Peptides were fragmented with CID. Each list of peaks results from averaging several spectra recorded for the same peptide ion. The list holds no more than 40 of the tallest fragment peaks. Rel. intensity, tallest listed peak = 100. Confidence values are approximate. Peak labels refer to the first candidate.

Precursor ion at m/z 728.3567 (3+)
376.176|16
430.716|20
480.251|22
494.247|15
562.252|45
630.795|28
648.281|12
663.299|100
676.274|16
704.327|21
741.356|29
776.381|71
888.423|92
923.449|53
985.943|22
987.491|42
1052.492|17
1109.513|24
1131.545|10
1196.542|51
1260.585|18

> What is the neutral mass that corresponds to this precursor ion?
The expression (m/z − 1.00728) × 3 evaluates to 2182.048 Da.

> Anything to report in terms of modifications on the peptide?
No modifications to list.

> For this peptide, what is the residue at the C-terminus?
Lysine (K).

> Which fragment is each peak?
376.176 = y3, 494.247 = b9^2, 562.252 = y4, 630.795 = b12^2, 663.299 = y5, 704.327 = b13^2, 741.356 = b7, 776.381 = y6, 888.423 = b8, 923.449 = y7, 985.943 = y17^2, 987.491 = b9, 1052.492 = y8, 1109.513 = y9, 1131.545 = b11, 1196.542 = y10, 1260.585 = b12

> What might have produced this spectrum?
LVGGHYNFVSGEFLTWDNK
Confidence: 99%

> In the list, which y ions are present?
y3, y4, y5, y6, y7, y8, y9, y10 and y17.

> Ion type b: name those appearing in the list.
b7, b8, b9, b11, b12 and b13.

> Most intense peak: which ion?
The ion y5 accounts for m/z 663.299: the last 5 residues (TWDNK), charge 1+.